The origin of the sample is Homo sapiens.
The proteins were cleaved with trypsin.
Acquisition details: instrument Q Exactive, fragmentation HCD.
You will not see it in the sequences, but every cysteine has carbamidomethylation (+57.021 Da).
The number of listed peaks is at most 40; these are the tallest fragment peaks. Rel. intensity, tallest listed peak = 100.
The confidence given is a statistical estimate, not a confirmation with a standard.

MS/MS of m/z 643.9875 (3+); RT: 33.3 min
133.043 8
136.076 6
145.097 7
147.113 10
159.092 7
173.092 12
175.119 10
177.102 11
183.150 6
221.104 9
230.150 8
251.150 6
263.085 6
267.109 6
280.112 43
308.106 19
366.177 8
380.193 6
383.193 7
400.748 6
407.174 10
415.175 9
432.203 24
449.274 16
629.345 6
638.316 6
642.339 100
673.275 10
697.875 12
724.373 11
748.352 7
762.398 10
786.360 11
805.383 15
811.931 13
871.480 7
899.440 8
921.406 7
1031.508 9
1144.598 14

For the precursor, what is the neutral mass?
1928.941 Da, i.e. (m/z − 1.00728) × 3.

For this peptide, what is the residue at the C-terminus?
Arginine, i.e. R.

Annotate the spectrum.
175.12  y1
432.20  y3
642.34  y5
871.48  y7
1031.51  y8
1144.60  y9
629.35  y10²⁺
697.88  y11²⁺
762.40  y12²⁺
811.93  y13²⁺
308.11  b2
407.17  b3
673.28  b5
786.36  b6
899.44  b7
415.18  y3-NH3
133.04  a1
280.11  a2
638.32  p-NH3³⁺
230.15  int(TK)
251.15  int(HI)
267.11  int(EH)
366.18  int(VEH)
380.19  int(EHI)

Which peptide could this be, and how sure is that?
CFVEHILCTKPLPCR
Estimated confidence: almost certain, 99%